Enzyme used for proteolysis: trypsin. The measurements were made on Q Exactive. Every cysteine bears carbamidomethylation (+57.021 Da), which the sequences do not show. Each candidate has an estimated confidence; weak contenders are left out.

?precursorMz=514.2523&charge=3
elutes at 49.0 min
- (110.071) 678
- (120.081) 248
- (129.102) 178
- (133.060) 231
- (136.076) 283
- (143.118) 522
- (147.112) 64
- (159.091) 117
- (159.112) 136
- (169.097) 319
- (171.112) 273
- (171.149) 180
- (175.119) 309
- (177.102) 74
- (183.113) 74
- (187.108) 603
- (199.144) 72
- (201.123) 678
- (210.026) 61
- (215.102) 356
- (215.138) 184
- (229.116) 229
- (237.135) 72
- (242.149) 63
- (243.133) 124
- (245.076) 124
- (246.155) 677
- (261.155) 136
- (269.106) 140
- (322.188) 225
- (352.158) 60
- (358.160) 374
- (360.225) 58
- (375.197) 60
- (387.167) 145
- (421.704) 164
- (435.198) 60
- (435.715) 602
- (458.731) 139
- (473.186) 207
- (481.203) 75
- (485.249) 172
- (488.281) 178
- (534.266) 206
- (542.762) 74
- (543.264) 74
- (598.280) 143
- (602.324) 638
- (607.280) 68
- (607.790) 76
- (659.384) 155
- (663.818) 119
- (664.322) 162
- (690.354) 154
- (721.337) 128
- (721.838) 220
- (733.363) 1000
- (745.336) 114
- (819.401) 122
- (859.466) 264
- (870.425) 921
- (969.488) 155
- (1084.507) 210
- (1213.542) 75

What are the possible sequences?
VDLEDVHMNIEAR
Conf.: very high
Close rivals: none

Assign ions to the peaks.
y6 = 733.363 | y7 = 870.425 | int(DL-28) = 201.123 | immonium H = 110.071 | y2 = 246.155 | y5 = 602.324 | a2 = 187.108 | y7^2 = 435.715 | int(DLE) = 358.160 | b2 = 215.102 | y1 = 175.119 | int(DL) = 229.116 | y12^2 M+1 = 721.838 | y9 = 1084.507 | int(DLED) = 473.186 | int(LE-28) = 215.138 | y4 = 488.281 | y8^2 = 485.249 | y11^2 M+1 = 664.322 | y8 = 969.488 | y10-18^2 = 598.280 | int(HM) = 269.106 | y12^2 = 721.337 | int(ED) = 245.076 | int(LE) = 243.133 | y11^2 = 663.818 | int(EDVH) = 481.203 | y9^2 M+1 = 543.264 | y9^2 = 542.762 | int(VH) = 237.135 | y10^2 = 607.280 | int(DVH) = 352.158 | y3 = 375.197